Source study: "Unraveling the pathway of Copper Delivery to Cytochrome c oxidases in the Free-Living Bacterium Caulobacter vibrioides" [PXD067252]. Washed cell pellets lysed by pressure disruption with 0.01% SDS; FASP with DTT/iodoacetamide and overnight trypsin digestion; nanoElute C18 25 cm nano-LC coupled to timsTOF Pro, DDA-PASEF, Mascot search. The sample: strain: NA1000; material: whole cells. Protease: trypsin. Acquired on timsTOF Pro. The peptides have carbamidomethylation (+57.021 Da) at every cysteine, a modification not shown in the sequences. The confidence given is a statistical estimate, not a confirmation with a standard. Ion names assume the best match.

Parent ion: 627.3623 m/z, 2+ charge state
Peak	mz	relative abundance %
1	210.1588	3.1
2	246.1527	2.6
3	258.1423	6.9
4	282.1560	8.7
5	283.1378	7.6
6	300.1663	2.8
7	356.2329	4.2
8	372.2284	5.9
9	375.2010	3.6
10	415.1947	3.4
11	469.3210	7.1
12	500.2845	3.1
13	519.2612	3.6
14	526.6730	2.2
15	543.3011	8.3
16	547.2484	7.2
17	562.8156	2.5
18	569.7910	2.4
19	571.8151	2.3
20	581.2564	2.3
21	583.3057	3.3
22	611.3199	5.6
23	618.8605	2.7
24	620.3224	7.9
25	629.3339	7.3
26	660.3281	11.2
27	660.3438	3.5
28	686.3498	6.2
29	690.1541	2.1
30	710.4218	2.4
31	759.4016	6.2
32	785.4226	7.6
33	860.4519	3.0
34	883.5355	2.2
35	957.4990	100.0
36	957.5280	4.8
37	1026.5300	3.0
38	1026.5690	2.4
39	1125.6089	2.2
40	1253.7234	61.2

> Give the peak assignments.
785.4226	y7
629.3339	y5
469.3210	b4
258.1423	y2-NH3
686.3498	y6
372.2284	y3
611.3199	y5-H2O
356.2329	b3
210.1588	b2-H2O
500.2845	y4
618.8605	p-NH3++
1026.5690	y9

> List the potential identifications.
1. KVQIVGEQPQK	99%